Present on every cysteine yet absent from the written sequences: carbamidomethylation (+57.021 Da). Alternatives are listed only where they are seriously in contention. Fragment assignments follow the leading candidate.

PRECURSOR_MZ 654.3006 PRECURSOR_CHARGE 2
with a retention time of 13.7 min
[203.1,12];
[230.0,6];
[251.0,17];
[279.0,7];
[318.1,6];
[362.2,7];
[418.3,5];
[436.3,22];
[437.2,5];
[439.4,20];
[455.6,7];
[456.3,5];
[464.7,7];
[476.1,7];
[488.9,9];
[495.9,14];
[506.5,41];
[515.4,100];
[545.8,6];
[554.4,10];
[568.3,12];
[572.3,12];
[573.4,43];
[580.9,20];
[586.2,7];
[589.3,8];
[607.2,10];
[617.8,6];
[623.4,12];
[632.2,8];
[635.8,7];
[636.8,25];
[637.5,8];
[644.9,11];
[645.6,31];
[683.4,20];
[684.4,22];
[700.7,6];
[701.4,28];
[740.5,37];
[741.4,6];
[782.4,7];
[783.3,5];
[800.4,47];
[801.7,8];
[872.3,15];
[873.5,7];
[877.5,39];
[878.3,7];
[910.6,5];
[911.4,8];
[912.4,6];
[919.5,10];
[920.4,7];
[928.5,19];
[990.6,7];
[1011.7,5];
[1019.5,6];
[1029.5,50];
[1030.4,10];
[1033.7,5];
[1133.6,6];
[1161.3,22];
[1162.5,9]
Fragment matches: 515.4 (y_8²⁺) | 1029.5 (y_8) | 800.4 (y_6) | 573.4 (y_4) | 645.6 (p-H2O²⁺) | 701.4 (y_5) | 436.3 (y_3) | 684.4 (y_5-NH3) | 683.4 (y_5-H2O) | 580.9 (y_9²⁺) | 928.5 (y_7) | 1030.4 (y_8 iso1) | 607.2 (b_5) | 589.3 (b_5-H2O) | 911.4 (y_7-NH3) | 362.2 (b_3-H2O) | 782.4 (y_6-H2O) | 912.4 (y_7-NH3 iso1) | 437.2 (y_3 iso1) | 910.6 (y_7-H2O) | 418.3 (y_3-H2O)
First choice: FMTQVQHCEK
Confidence in the match: 0.99
Calculated mass: 1306.5798 Da
Explained intensity: 49%
Observed mass: 1306.587 Da
Order not shown by the fragments: C8-K10

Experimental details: Digestion was done with trypsin. For these spectra the fragmentation method was CID. Fragment masses are of low resolution, good to about 0.5 m/z.